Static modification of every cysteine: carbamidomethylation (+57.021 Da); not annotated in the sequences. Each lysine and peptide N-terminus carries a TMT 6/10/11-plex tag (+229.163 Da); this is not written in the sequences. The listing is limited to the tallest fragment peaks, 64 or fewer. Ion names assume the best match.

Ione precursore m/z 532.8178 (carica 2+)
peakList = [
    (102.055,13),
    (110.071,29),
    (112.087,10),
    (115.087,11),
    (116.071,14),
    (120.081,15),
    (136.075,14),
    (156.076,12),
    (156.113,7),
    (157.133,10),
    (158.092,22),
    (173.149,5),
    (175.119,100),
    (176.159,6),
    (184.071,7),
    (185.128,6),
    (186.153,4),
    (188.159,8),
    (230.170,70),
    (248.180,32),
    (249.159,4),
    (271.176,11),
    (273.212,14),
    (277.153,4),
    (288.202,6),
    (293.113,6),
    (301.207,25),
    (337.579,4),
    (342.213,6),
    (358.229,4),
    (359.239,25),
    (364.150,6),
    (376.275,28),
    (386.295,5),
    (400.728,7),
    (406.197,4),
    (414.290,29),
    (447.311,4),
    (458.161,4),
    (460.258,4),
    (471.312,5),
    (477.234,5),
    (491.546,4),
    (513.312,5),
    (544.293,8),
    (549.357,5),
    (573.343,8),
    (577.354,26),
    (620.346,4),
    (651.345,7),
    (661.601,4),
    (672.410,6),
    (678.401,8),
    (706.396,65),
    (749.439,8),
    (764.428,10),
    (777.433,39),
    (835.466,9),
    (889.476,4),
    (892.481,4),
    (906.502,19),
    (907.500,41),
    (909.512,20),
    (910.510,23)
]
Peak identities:
imm(E): 102.055
imm(R-NH3): 112.087
imm(Y): 136.075
internal-AI-CO: 157.133
y1-NH3: 158.092
y1: 175.119
internal-AI: 185.128
intact tag: 230.170
internal-LY-CO: 249.159
y2-NH3: 271.176
a1: 273.212
internal-LY: 277.153
y2: 288.202
internal-YE: 293.113
b1: 301.207
y3-NH3: 342.213
y3: 359.239
internal-YEA: 364.150
a2: 386.295
internal-LYE: 406.197
b2: 414.290
internal-LYEA: 477.234
a3: 549.357
b3: 577.354
y5: 651.345
a4: 678.401
b4: 706.396
a5: 749.439
y6: 764.428
b5: 777.433
Plausible peptides:
  ALYEAIR (prob. 0.99)
Modified residues: only the fixed ones; Monoisotopic mass: 1063.6229 Da; Mass error: -1.7 ppm; Species: Mus musculus; Precursor neutral mass: 1063.621 Da

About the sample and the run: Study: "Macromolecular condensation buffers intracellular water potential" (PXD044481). In terms of species, the sample is from Mus musculus. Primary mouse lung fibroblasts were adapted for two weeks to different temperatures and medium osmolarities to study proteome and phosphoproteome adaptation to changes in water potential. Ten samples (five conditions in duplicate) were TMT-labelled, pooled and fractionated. The digest was prepared with trypsin. Instrument = Q Exactive; fragmentation = HCD.